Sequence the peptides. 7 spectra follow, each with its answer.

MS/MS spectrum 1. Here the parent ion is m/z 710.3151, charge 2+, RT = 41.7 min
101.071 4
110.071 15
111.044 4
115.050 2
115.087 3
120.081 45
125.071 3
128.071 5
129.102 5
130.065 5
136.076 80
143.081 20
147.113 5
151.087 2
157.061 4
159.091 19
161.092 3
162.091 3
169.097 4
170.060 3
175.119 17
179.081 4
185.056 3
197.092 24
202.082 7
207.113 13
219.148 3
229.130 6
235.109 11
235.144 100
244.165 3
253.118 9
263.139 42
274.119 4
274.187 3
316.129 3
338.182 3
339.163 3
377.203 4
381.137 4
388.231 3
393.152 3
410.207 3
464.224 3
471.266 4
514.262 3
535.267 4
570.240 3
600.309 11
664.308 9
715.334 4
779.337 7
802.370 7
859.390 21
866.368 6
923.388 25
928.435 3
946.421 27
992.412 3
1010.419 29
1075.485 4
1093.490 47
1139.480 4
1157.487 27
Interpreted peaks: 235.144 (a2), 136.076 (imm(Y)), 1093.490 (y10-CH4SO), 120.081 (imm(F)), 263.139 (b2), 1010.419 (y9), 946.421 (y9-CH4SO), 1157.487 (y10), 923.388 (y8), 859.390 (y8-CH4SO), 175.119 (y1), 207.113 (internal FS-CO), 235.109 (internal FS), 600.309 (y5-CH4SO), 664.308 (y5), 779.337 (y6), 802.370 (y7-CH4SO), 866.368 (y7), 471.266 (y4-CH4SO), 535.267 (y4), 715.334 (y6-CH4SO), 1139.480 (y10-H2O), 992.412 (y9-H2O), 388.231 (y3), 570.240 (y10-H2O++), 410.207 (b3), 274.187 (y2)
Leading candidate: YVFSGSDEM(ox)NVR
Reliability: secure, 99%
Could also be: none found

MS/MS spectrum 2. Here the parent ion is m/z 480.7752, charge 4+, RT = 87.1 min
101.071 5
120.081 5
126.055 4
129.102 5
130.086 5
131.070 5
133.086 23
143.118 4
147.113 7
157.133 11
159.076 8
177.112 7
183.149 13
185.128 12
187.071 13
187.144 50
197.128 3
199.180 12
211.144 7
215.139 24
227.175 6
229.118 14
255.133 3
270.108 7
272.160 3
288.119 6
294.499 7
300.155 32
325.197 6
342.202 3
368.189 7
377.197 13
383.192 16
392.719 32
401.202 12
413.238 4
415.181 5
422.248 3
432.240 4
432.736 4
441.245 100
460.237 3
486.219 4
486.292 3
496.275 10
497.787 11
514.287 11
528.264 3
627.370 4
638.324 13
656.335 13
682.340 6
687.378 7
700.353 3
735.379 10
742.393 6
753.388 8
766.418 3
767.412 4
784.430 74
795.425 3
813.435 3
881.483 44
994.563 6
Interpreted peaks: 441.245 (y8++), 784.430 (y7), 187.144 (a2), 881.483 (y8), 392.719 (y7++), 300.155 (internal IDA), 215.139 (b2), 229.118 (internal ID), 638.324 (internal PARPTD), 187.071 (internal DA), 183.149 (internal LP-CO), 185.128 (internal AL), 199.180 (internal LI-CO), 497.787 (y9++), 157.133 (internal AL-CO), 514.287 (b5), 496.275 (b5-H2O), 159.076 (internal DA-CO), 687.378 (y6), 211.144 (internal LP), 294.499 (y8+++), 147.113 (y1), 227.175 (internal LI), 325.197 (internal PAR), 742.393 (b7), 994.563 (y9), 415.181 (internal DALD), 130.086 (y1-NH3), 129.102 (y1-H2O), 413.238 (internal LIDA), 432.240 (y8-H2O++), 432.736 (y8-NH3++), 627.370 (b6), 766.418 (y7-H2O), 486.292 (a5), 342.202 (internal LID), 813.435 (b8), 197.128 (b2-H2O), 795.425 (b8-H2O), 422.248 (internal PPAR), 460.237 (y4)
Leading candidate: TLIDALDAILPPARPTDK
Reliability: secure, 99%
Could also be: none found
Taxon: Drosophila melanogaster

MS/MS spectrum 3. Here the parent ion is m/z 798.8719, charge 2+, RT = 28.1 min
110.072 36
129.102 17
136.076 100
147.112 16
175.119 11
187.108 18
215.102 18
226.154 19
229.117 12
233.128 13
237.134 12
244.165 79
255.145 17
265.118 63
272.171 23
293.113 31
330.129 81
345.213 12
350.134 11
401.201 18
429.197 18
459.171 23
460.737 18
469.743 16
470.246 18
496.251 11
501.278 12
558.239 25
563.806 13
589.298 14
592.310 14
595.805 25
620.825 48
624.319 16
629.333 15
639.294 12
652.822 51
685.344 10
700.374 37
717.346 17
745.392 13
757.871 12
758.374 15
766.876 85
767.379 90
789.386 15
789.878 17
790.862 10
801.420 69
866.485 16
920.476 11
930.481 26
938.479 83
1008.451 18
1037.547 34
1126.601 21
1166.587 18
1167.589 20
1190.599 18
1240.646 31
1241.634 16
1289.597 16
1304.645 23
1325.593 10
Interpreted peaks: 136.076 (imm(Y)), 767.379 (parent-CH4SO++ isotope), 766.876 (parent-CH4SO++), 244.165 (y2), 265.118 (a2), 652.822 (y12++), 620.825 (y12-CH4SO++), 1240.646 (y12-CH4SO), 293.113 (b2), 930.481 (y8), 595.805 (y10++), 1304.645 (y12), 1126.601 (y10-CH4SO), 226.154 (y2-H2O), 1190.599 (y10), 1008.451 (b9), 789.878 (parent-H2O++), 717.346 (y13++), 129.102 (y1-H2O), 866.485 (y8-CH4SO), 1289.597 (b12-CH4SO), 624.319 (y11++), 147.112 (y1), 589.298 (y5), 592.310 (y11-CH4SO++), 563.806 (y10-CH4SO++), 345.213 (y3), 350.134 (b3), 685.344 (y13-CH4SO++)
Leading candidate: YEGGPYGQRPM(ox)TPK
Reliability: probable, 90%
Could also be: none found

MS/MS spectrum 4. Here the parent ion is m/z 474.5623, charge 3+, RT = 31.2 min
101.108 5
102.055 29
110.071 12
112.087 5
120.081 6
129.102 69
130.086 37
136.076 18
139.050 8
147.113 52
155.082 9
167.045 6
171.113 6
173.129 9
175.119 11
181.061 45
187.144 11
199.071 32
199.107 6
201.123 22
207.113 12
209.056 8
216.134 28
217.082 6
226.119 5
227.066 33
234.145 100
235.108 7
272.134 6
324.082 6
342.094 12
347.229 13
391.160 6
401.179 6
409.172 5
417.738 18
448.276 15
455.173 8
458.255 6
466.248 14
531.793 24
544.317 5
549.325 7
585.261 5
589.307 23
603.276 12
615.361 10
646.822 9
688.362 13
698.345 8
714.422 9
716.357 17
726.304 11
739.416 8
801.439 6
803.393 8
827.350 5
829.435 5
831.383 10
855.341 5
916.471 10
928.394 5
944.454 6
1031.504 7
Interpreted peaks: 234.145 (y2), 129.102 (y1-H2O), 147.113 (y1), 130.086 (y1-NH3), 227.066 (b2-H2O), 102.055 (a1), 216.134 (y2-H2O), 531.793 (y9++), 589.307 (y10++), 201.123 (internal IS), 417.738 (y7++), 448.276 (y4), 466.248 (y8-H2O++), 347.229 (y3), 342.094 (b3-H2O), 726.304 (b6-H2O), 173.129 (internal IS-CO), 646.822 (y11++), 455.173 (b4-H2O), 549.325 (y5), 401.179 (internal DRE), 217.082 (a2), 272.134 (internal DR), 101.108 (imm(K)), 855.341 (b7-H2O), 112.087 (imm(R-NH3))
Leading candidate: EDDLDRETTISK
Reliability: secure, 99%
Could also be: none found
Taxon: Drosophila melanogaster

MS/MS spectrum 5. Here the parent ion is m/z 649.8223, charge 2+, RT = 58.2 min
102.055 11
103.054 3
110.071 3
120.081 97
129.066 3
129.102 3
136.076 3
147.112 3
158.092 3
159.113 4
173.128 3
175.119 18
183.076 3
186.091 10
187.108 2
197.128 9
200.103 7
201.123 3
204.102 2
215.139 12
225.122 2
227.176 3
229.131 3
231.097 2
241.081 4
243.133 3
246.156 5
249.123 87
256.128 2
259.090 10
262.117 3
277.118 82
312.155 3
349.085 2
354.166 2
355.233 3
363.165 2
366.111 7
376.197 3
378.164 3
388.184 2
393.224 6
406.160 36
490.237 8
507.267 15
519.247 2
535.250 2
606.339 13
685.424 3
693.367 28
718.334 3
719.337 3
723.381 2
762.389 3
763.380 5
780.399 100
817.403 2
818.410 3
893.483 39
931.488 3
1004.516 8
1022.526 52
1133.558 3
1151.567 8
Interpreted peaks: 780.399 (y7), 120.081 (imm(F)), 249.123 (a2), 277.118 (b2), 1022.526 (y9), 893.483 (y8), 406.160 (b3), 693.367 (y6), 175.119 (y1), 507.267 (y4), 606.339 (y5), 215.139 (internal EI-CO), 102.055 (imm(E)), 259.090 (internal EE), 490.237 (y4-NH3), 1151.567 (y10), 1004.516 (y9-H2O), 393.224 (y3), 246.156 (y2), 763.380 (y7-NH3), 159.113 (internal SV-CO), 241.081 (internal EE-H2O), 762.389 (y7-H2O), 243.133 (internal EI), 201.123 (internal IS), 376.197 (y3-NH3), 158.092 (y1-NH3), 1133.558 (y10-H2O), 378.164 (a3), 262.117 (internal NF), 173.128 (internal IS-CO), 229.131 (y2-NH3), 225.122 (internal EI-H2O), 388.184 (internal SSVN), 187.108 (internal SV), 519.247 (b4), 231.097 (internal EE-CO)
Leading candidate: FEEISSVNFAR
Reliability: secure, 99%
Could also be: none found
Taxon: Drosophila melanogaster

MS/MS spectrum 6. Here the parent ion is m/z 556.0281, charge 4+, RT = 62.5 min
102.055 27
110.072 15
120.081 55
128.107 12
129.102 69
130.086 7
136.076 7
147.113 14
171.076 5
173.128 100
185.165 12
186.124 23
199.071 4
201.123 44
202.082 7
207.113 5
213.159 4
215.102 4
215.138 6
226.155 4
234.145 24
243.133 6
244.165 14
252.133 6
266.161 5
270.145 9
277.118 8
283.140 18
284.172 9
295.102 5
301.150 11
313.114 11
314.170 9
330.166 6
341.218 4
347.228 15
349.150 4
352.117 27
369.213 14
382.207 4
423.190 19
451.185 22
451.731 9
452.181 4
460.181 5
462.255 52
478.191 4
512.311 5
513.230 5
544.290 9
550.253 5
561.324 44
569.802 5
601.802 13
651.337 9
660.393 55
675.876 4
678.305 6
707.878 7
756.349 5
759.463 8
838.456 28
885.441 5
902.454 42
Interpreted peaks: 173.128 (a2), 129.102 (y1-H2O), 120.081 (imm(F)), 201.123 (b2), 902.454 (y7), 838.456 (y7-CH4SO), 102.055 (imm(E)), 110.072 (imm(H)), 147.113 (y1), 601.802 (y10++), 301.150 (internal DGK), 651.337 (y11++), 544.290 (y4), 451.731 (y7++), 284.172 (y2), 707.878 (y12++), 130.086 (y1-NH3), 678.305 (b6), 330.166 (b3), 513.230 (b5-H2O), 569.802 (y10-CH4SO++), 756.349 (internal PFNM(ox)LH), 266.161 (y2-H2O), 349.150 (internal SNF), 478.191 (internal ESNF), 675.876 (y12-CH4SO++)
Leading candidate: SLESNFELVDGKPFNM(ox)LHK
Reliability: secure, 99%
Could also be: none found
Taxon: Drosophila melanogaster

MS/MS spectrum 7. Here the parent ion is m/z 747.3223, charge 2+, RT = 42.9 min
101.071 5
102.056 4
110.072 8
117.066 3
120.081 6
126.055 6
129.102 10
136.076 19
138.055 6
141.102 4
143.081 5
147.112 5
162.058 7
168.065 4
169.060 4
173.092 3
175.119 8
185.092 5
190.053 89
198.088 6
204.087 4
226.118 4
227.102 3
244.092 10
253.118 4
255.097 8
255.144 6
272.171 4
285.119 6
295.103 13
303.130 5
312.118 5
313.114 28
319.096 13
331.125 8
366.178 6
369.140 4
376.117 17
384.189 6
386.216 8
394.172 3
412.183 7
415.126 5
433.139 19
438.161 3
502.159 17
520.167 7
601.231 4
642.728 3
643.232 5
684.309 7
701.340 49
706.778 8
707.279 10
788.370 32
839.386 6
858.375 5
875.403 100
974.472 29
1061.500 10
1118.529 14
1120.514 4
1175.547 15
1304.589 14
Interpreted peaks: 875.403 (y9), 190.053 (b1), 701.340 (y7), 788.370 (y8), 974.472 (y10), 433.139 (b4), 376.117 (b3), 502.159 (b5-H2O), 1175.547 (y13), 1118.529 (y12), 1304.589 (y14), 319.096 (b2), 1061.500 (y11), 244.092 (internal EGG), 255.097 (b2-CH4SO), 331.125 (internal EGGS), 386.216 (y4), 175.119 (y1), 520.167 (b5), 162.058 (a1), 684.309 (y7-NH3), 255.144 (y2-NH3), 185.092 (internal SP), 312.118 (b3-CH4SO), 415.126 (b4-H2O), 858.375 (y9-NH3), 369.140 (b4-CH4SO), 272.171 (y2), 102.056 (imm(E)), 601.231 (b6-H2O)
Leading candidate: (ac)-M(ox)EGGSVSSPSMGGPR
Reliability: secure, 99%
Could also be: none found
Taxon: Drosophila melanogaster

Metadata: Source species: Drosophila melanogaster. Digestion enzyme: trypsin. Recorded with HCD fragmentation (instrument: Q Exactive).